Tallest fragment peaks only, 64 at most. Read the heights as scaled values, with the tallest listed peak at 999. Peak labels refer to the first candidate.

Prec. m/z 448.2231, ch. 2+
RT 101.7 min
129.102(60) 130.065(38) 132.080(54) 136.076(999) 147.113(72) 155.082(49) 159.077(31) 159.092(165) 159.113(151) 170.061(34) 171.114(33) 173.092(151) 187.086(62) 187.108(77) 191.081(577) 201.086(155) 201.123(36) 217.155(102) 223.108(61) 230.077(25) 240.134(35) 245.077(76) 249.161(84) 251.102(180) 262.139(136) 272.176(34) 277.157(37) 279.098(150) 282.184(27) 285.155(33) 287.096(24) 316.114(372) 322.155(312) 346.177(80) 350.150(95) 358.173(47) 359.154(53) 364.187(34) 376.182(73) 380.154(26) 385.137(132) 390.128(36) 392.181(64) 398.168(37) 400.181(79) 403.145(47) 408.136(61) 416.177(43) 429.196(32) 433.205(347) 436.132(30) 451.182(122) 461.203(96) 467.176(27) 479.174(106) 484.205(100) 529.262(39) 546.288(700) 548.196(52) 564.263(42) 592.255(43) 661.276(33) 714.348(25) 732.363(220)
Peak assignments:
y1	147.113
y2	262.139
y3	376.182
y4	433.205
y5	546.288
y6	732.363
b2	350.150
y1-H2O	129.102
y3-H2O	358.173
y3-NH3	359.154
y4-NH3	416.177
y5-NH3	529.262
y6-H2O	714.348
a2	322.155
int. LG	171.114
int. ND	230.077
int. LGN	285.155
int. GND	287.096
int. LGND	400.181
imm(Y)	136.076
imm(W)	159.092
Proposed peptides: {"YWLGNDK": "90%"}
Modifications: none
Formula: C42H58N10O12
Monoisotopic mass: 894.4236 Da
Matched intensity: 49%
Bond coverage: 6 of 6
Precursor neutral mass: 894.432 Da
Termini: one end was not made by the enzyme

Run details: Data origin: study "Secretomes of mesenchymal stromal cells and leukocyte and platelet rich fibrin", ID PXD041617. Sample organism: Homo sapiens. Experimental condition: material: L-PRF conditioned medium; extract: conditioned medium, 3 kDa ultrafiltration. Proteins were proteolysed with trypsin. Fragmentation was carried out by HCD, with LTQ Orbitrap Elite as the instrument.